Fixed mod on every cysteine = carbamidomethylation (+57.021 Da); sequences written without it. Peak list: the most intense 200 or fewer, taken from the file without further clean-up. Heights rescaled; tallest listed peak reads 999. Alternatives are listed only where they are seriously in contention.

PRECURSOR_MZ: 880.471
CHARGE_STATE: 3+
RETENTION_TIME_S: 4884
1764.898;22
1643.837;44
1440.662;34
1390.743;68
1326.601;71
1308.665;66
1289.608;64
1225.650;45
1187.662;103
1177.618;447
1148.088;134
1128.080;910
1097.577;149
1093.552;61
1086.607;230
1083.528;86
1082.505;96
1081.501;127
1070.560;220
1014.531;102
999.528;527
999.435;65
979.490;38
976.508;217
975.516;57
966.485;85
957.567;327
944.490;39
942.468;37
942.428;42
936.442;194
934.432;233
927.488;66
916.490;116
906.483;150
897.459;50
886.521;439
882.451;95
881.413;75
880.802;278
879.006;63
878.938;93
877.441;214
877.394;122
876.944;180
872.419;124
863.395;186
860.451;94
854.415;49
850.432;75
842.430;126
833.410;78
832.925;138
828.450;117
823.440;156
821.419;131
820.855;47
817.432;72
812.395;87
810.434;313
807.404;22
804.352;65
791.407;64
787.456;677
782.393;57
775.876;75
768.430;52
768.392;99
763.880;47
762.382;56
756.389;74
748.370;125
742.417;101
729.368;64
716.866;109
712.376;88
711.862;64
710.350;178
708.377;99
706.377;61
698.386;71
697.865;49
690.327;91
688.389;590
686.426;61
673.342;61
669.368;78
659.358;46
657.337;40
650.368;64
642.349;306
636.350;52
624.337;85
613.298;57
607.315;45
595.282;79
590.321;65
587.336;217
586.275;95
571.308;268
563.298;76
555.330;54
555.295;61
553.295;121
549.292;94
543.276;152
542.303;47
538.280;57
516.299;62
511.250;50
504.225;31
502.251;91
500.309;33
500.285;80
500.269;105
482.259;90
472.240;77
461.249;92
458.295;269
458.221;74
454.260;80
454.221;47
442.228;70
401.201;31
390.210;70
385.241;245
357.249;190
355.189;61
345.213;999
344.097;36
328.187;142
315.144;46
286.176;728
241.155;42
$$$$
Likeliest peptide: no reliable match
Observed mass: 2638.391 Da

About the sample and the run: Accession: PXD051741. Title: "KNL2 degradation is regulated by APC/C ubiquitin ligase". The origin of the sample is Arabidopsis thaliana. Recorded for this sample: extract: IgG bead affinity purification, in-gel tryptic digest. Digestion enzyme: trypsin. Acquisition was done on maXis.